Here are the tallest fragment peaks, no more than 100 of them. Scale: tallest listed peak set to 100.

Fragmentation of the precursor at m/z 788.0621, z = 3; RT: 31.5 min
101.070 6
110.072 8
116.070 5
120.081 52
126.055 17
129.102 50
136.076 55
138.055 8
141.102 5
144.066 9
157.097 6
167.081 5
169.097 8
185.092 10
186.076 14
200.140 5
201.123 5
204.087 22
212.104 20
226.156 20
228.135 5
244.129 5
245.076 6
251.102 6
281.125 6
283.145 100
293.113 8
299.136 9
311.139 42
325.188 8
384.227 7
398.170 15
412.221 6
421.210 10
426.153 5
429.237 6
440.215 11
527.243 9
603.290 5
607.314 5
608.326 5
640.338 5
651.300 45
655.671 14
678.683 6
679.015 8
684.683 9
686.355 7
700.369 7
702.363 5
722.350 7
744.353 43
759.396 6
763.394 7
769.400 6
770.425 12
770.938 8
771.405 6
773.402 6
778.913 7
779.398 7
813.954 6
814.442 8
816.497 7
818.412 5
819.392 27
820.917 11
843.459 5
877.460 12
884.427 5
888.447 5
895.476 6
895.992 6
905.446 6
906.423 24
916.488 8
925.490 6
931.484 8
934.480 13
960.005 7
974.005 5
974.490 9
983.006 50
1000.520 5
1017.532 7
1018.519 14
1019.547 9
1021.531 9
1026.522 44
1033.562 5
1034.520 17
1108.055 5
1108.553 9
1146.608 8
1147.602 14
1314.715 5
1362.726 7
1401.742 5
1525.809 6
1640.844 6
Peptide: FYSPNIDYSKIKSPAPKYED, 99%
Elemental formula: C110H160N24O34 | Mass error: +4.9 ppm | Matched intensity: 63% | Bonds covered: 15 of 19 | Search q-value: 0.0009 | From protein: Putative mitochondrial NADH dehydrogenase (Ubiquinone) 1 alpha subcomplex (Q0PXZ1) | Residues: 65-84 | Protein's organism: Diaphorina citri | Order not shown by the fragments: S9-K10, P16-K17, Y18-D20
Matched peaks:
  120.081 immonium F
  136.076 immonium Y
  141.102 int(PA-CO)
  157.097 int(SP-CO)
  167.081 int(SP-H2O)
  169.097 int(PA)
  185.092 int(SP)
  200.140 int(NI-CO)
  212.104 int(PN)
  226.156 int(PK)
  228.135 int(NI)
  245.076 y2-H2O
  251.102 int(YS)
  281.125 int(SPN-H2O)
  283.145 a2
  293.113 int(YE)
  299.136 int(SPN)
  311.139 b2
  325.188 int(PNI)
  384.227 int(KSPA)
  398.170 b3
  412.221 int(SPNI)
  421.210 int(KYE)
  426.153 y3
  440.215 int(PNID)
  651.300 y5
  655.671 y17^3
  684.683 y18^3
  686.355 int(PAPKYE)
  722.350 b6
  763.394 y13^2
  819.392 y7
  820.917 b14^2
  877.460 y15^2
  906.423 y8
  934.480 y16^2
  960.005 b17-H2O^2
  974.005 y17-H2O^2
  974.490 y17-NH3^2
  983.006 y17^2
  1026.522 y18^2
  1034.520 y9
  1108.055 y19^2
  1108.553 y19^2 iso1
  1147.602 y10
  1362.726 y12
  1525.809 y13
  1640.844 b14

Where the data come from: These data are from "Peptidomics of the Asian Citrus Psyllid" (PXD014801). Sample origin: Diaphorina citri. No protease was used to prepare these peptides. Recorded on Orbitrap Fusion Lumos.